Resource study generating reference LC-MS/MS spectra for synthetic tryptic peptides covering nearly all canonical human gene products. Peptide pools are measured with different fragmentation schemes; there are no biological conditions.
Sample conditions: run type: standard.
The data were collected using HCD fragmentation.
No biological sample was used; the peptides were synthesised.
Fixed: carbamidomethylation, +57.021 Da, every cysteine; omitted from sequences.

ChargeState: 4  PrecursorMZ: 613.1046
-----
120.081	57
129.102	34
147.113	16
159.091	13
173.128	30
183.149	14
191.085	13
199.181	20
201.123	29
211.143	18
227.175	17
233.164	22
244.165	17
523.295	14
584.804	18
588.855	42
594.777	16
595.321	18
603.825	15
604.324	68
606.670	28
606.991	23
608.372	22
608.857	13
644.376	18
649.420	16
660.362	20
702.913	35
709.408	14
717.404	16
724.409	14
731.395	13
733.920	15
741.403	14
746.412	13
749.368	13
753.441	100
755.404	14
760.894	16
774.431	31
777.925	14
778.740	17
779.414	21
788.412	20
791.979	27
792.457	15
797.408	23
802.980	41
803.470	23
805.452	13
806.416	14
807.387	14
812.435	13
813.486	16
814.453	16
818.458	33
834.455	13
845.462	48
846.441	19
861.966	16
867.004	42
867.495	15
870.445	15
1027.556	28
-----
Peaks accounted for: 120.081 imm(F) | 129.102 y1-H2O | 147.113 y1 | 159.091 imm(W) | 173.128 internal VT-CO | 183.149 internal PI-CO | 201.123 internal VT | 211.143 internal PI | 523.295 b10++ | 588.855 y10++ | 604.324 b5 | 608.857 precursor-NH3++++ | 644.376 y5 | 702.913 y12++ | 717.404 b6 | 753.441 y13++ | 774.431 b7 | 802.980 y14++ | 845.462 b8 | 867.004 y16++ | 1027.556 b10-H2O
Candidates, best first:
- NRVSFLGAVTVEPPKPIPLTWK [0.90]
Mods: none
Precursor error: -0.0 ppm
Intensity explained: 49%
Cleavages seen: 9 of 21
Measured neutral mass: 2448.389 Da